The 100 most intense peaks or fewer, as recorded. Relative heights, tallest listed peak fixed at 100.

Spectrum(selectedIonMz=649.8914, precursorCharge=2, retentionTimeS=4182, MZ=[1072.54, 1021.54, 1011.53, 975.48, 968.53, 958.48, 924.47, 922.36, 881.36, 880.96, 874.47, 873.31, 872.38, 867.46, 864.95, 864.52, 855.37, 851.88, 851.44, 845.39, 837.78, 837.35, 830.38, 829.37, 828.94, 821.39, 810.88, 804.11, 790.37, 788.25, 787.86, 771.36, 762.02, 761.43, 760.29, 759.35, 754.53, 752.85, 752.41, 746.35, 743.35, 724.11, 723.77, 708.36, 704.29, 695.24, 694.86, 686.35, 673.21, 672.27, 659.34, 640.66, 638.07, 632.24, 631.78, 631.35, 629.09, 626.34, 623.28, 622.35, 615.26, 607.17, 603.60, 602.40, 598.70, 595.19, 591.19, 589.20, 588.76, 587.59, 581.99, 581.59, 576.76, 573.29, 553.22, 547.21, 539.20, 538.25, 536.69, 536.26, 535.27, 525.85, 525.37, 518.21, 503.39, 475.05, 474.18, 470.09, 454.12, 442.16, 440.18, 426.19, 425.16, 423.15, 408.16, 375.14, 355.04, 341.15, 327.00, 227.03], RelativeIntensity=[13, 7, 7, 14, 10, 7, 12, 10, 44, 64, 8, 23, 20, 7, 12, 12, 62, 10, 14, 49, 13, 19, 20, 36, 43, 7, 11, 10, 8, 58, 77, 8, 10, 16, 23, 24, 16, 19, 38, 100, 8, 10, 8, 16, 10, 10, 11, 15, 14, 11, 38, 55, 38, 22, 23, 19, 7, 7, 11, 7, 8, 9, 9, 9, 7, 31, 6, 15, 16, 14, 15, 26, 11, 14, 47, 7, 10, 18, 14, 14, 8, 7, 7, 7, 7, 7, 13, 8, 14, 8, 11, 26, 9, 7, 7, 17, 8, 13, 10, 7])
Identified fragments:
m/z 375.14: y3 +SIR
m/z 474.18: y4 +V
m/z 602.40: y5 +Q
m/z 659.34: y6 +G
m/z 746.35: y7 +S
m/z 845.39: y8 +V
m/z 423.15: y8^2+
m/z 958.48: y9 +L
m/z 1072.54: y10 +N
m/z 227.03: b2 +LI
m/z 341.15: b3 +N
m/z 454.12: b4 +L
m/z 553.22: b5 +V
m/z 924.47: b9
m/z 1011.53: b10 +S
m/z 535.27: b5-H2O
m/z 536.26: b5-NH3
m/z 622.35: b6-H2O
m/z 623.28: b6-NH3
m/z 426.19: a4
m/z 525.37: a5
m/z 640.66: prec-H2O^2+
Interpretation: LINLVSGQVSIR (99%)
Formula: C57H103N17O17
Calculated monoisotopic mass: 1297.7718 Da
Precursor error: -2.7 ppm
Explained intensity: 27%
Backbone bonds with an ion: 9 of 11
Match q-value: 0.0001
Neutral mass: 1297.768 Da
Residues whose order the peaks leave open: I11-R12

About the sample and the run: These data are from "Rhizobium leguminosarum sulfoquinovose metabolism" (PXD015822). Derived from Rhizobium cf. leguminosarum. Sample details: material: whole cell lysate; treatment: sulfoquinovose. Enzymatic digestion was performed using trypsin. Fragmentation was carried out by CID, with LTQ Orbitrap Elite as the instrument. Expect fragment mass errors of up to 0.5 m/z.